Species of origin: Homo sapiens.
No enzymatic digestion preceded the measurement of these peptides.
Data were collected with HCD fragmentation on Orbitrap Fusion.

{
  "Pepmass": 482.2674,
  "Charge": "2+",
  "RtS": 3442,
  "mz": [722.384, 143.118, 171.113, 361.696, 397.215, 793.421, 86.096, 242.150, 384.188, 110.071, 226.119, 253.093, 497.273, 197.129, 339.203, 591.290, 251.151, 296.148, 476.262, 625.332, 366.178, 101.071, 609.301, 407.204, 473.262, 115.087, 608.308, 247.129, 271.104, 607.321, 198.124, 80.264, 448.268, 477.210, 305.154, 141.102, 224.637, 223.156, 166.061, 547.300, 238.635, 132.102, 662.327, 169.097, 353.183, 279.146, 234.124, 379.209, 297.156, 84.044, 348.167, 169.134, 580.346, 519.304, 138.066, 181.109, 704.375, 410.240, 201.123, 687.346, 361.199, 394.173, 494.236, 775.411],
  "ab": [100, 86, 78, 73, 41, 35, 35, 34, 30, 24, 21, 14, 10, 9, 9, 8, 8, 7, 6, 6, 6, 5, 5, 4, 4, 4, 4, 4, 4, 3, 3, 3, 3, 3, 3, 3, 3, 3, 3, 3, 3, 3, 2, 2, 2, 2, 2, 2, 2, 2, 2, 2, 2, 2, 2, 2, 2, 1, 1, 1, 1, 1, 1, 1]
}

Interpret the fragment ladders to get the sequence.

In neutral form, the 2+ precursor at m/z 482.2674 has a mass of 962.520 Da.

y series, C-terminal residue first, counted from water plus a proton (19.018):
y1 132.102: +113.084 = L/I
y2 247.129: +115.027 = D
y3 384.188: +137.059 = H
y4 497.273: +113.085 = L/I
y5 625.332: +128.059 = Q
y6 722.384: +97.052 = P
y7 793.421: +71.037 = A
Gap between the last y ion and the whole peptide (MH+): 170.11 = possibly A + V, or G + L/I

b series, N-terminal end first, starting from the mass of a proton (1.007):
b2 171.113: +170.106 = possibly A + V, or G + L/I
b3 242.150: +71.037 = A
b4 339.203: +97.053 = P
b6 580.346: +241.143 = possibly L/I + Q
Step from the final b ion to the whole peptide (MH+ - H2O): 365.17 = an unassigned stretch

These steps get as far as [170.106 Da]APQLHDL, leaving the gaps open. L is written for L/I.

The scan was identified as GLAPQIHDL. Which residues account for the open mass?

170.106: GL, 170.106 by calculation
The peptide's calculated mass is 962.519 Da.

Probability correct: 0.99
Assignments: imm Q-NH3 84.04 | imm L/I 86.10 | imm Q 101.07 | imm H 110.07 | y1 132.10 | internal AP-CO 141.10 | a2 143.12 | internal AP 169.10 | b2 171.11 | internal PQ-CO 198.12 | internal IH-CO 223.16 | internal PQ 226.12 | b3 242.15 | y2 247.13 | internal IH 251.15 | internal HD 253.09 | internal APQ 297.16 | b4 339.20 | y6-NH3 2+ 353.18 | y6 2+ 361.70 | y3-H2O 366.18 | internal QIH 379.21 | y3 384.19 | y7 2+ 397.22 | internal LAPQ 410.24 | precursor-H2O 2+ 473.26 | internal PQIH 476.26 | internal QIHD 494.24 | y4 497.27 | b6 580.35 | internal PQIHD 591.29 | y5-H2O 607.32 | y5-NH3 608.31 | y5 625.33 | y6-H2O 704.38 | y6 722.38 | y7-H2O 775.41 | y7 793.42